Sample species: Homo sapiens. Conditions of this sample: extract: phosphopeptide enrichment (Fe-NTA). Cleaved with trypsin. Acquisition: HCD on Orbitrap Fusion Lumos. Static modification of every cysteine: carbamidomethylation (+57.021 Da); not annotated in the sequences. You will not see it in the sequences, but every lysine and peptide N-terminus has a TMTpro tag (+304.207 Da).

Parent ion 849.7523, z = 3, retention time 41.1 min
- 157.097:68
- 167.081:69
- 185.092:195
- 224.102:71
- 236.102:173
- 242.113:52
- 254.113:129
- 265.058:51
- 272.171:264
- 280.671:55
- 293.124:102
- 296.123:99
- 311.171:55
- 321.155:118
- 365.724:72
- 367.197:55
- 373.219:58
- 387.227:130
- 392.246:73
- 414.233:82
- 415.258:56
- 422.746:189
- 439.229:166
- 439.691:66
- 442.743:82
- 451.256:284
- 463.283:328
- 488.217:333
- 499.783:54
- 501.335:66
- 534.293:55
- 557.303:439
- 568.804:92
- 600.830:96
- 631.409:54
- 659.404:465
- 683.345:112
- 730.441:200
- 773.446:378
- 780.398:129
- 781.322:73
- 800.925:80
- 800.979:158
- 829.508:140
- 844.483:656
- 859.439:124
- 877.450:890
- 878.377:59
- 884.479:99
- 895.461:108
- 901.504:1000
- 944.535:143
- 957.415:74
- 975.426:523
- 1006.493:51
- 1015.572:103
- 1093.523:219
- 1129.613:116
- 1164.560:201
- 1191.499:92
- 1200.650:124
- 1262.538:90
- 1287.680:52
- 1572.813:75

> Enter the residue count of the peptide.
Residues: 23.

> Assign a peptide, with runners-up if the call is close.
1. SAPVNAGPSSLASEPPGS(+79.97)PSTPR (prob. 99%)

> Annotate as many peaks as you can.
- b7, 901.504
- y9-H3PO4, 877.450
- b6, 844.483
- y9, 975.426
- b4, 659.404
- y5, 557.303
- b5, 773.446
- y9²⁺, 488.217
- b2, 463.283
- y2, 272.171
- y11-H3PO4, 1093.523
- y12-H3PO4, 1164.560
- PS internal, 185.092
- y9-H3PO4²⁺, 439.229
- y8-H3PO4, 780.398
- y7-H3PO4, 683.345
- b7-NH3, 884.479
- y11, 1191.499
- y12, 1262.538
- b14, 1572.813
- y9-H2O, 957.415
- b1, 392.246
- y7, 781.322
- GPS-H2O internal, 224.102
- PS-H2O internal, 167.081
- PS-CO internal, 157.097
- y8²⁺, 439.691
- y8, 878.377
- y3, 373.219
- PVN internal, 311.171
- a4, 631.409
- GPS internal, 242.113
- y10-H3PO4, 1006.493
- S(+79.97)P internal, 265.058

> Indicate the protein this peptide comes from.
Tonsoku-like protein (TONSL, Q96HA7), residues 888 to 910.

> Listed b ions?
b1, b2, b4, b5, b6, b7 and b14.